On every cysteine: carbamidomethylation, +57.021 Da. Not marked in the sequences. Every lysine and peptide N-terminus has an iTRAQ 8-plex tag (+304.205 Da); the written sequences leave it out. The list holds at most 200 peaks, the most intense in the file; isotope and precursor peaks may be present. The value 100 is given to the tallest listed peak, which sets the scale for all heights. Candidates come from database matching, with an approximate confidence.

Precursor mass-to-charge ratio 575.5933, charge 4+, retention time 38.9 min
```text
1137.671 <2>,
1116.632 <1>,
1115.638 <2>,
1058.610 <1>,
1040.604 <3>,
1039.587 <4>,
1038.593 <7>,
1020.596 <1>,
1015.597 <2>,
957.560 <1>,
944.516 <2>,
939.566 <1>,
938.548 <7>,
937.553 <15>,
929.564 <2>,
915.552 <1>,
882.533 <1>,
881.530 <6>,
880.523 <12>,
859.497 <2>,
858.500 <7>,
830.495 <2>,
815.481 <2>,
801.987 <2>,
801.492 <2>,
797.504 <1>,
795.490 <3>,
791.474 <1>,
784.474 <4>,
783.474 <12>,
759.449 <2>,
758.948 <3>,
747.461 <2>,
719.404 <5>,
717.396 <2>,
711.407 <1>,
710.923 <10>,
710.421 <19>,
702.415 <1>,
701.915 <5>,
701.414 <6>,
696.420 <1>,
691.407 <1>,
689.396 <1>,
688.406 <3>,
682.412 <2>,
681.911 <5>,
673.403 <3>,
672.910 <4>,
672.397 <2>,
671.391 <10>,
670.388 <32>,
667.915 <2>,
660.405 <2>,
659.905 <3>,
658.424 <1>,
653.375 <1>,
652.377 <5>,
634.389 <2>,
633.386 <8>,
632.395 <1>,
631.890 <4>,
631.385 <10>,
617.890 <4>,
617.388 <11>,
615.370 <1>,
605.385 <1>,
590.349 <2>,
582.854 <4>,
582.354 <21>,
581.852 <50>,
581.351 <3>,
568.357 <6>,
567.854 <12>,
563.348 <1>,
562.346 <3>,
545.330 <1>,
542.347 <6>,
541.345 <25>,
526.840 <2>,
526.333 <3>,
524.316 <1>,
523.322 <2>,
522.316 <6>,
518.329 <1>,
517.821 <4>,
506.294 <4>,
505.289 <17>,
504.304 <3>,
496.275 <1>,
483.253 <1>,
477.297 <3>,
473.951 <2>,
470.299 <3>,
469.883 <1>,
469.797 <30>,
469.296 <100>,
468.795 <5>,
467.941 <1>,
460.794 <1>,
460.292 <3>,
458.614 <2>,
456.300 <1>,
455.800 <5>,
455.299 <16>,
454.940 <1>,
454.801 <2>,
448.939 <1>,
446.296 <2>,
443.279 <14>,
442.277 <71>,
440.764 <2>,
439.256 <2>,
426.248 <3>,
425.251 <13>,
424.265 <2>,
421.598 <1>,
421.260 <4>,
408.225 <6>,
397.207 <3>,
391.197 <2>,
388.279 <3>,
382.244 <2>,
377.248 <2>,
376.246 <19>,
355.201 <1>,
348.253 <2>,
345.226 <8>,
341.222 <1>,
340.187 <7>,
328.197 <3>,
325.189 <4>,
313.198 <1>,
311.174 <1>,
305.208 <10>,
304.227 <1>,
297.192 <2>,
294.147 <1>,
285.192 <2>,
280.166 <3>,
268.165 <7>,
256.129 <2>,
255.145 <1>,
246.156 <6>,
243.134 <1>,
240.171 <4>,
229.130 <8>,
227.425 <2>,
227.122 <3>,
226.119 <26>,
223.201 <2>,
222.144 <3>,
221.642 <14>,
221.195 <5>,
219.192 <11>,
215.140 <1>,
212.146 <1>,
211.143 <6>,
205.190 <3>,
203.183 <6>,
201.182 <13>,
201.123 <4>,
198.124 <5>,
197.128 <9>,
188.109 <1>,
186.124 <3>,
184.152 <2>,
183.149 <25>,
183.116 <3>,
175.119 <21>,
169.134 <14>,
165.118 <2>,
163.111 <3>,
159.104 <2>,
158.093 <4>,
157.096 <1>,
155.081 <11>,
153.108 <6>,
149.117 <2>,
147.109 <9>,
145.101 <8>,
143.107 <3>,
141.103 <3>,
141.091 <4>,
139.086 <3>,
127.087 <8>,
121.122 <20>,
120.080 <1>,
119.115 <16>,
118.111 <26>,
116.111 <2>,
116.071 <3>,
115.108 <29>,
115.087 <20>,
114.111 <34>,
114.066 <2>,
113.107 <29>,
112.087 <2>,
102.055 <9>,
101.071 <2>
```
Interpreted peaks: y1+ +R at 175.12 | y2+ +A at 246.16 | y3+ +V at 345.23 | y4+ +P at 442.28 | y4++ at 221.64 | y5+ +V at 541.35 | y6+ +E at 670.39 | y7+ +I at 783.47 | y8+ +P at 880.52 | y8++ at 440.76 | y9+ +G at 937.55 | y10+ +T at 1038.59 | y11+ +V at 1137.67 | b1+ +A at 376.25 | b2+ +E at 505.29 | b3++ +K at 469.30 | b4++ +P at 517.82 | b5++ +Q at 581.85 | b6++ +V at 631.39 | b7++ +T at 681.91 | b8++ +G at 710.42 | b9++ +P at 758.95 | b10++ +I at 815.48 | b12++ +EV at 929.56 | y1-NH3+ at 158.09 | y2-NH3+ at 229.13 | y3-NH3+ at 328.20 | y4-H2O+ at 424.27 | y4-NH3+ at 425.25 | y5-NH3+ at 524.32 | y6-H2O+ at 652.38 | y10-H2O+ at 1020.60 | b3-H2O++ at 460.29 | b7-H2O++ at 672.91 | b7-NH3++ at 673.40 | b8-H2O++ at 701.41 | a1+ at 348.25 | a2+ at 477.30 | internal GP-CO at 127.09 | internal GP at 155.08 | internal VP-CO at 169.13 | internal PI-CO at 183.15 | internal VP at 197.13 | internal PQ-CO at 198.12 | internal VT at 201.12 | internal PI at 211.14 | internal IE-CO at 215.14 | internal PQ at 226.12 | internal IE at 243.13 | internal TGP at 256.13 | internal GPI at 268.17 | internal PQV at 325.19 | internal PIE at 340.19 | internal GPIE at 397.21 | internal PIEV at 439.26 | internal PQVTG at 483.25 | internal EK at 562.35 | immonium Q at 101.07 | immonium E at 102.06 | immonium R-NH3 at 112.09 | tag reporter at 113.11 | tag reporter at 114.11 | tag reporter at 115.11 | tag reporter at 116.11 | tag reporter at 118.11 | tag reporter at 119.12 | tag reporter at 121.12 | internal PI-CO M+1 at 184.15 | internal PI M+1 at 212.15 | y4++ M+1 at 222.14 | internal PQ M+1 at 227.12 | b1+ M+1 at 377.25 | y4+ M+1 at 443.28 | b3-H2O++ M+1 at 460.79 | b3++ M+1 at 469.80 | b3++ M+2 at 470.30 | b2+ M+1 at 506.29 | y5+ M+1 at 542.35 | internal EK M+1 at 563.35 | b5++ M+1 at 582.35 | b5++ M+2 at 582.85 | b6++ M+1 at 631.89 | b6++ M+2 at 632.40 | y6-H2O+ M+1 at 653.38 | y6+ M+1 at 671.39 | y6+ M+2 at 672.40 | b7++ M+1 at 682.41 | b8-H2O++ M+1 at 701.92 | b8-H2O++ M+2 at 702.42 | b8++ M+1 at 710.92 | b9++ M+1 at 759.45 | y7+ M+1 at 784.47 | y8+ M+1 at 881.53 | y8+ M+2 at 882.53 | y9+ M+1 at 938.55
First choice: AEKPQVTGPIEVPVAR, probability 99%
PTMs: only the fixed ones
Mass error: -3.5 ppm
Share of listed intensity explained: 74%
Backbone bonds with an ion: 15 of 15
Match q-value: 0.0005
Measured neutral mass: 2298.344 Da
Residues whose order the peaks leave open: none

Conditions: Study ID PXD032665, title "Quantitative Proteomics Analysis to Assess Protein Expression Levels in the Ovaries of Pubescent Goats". Origin (species): Capra hircus. Recorded for this sample: strain: Anhui white goat; material: ovary; itraq mix: prepubertal and pubertal ovaries. Enzymatic digestion was performed using trypsin. MS/MS acquired on Q Exactive HF.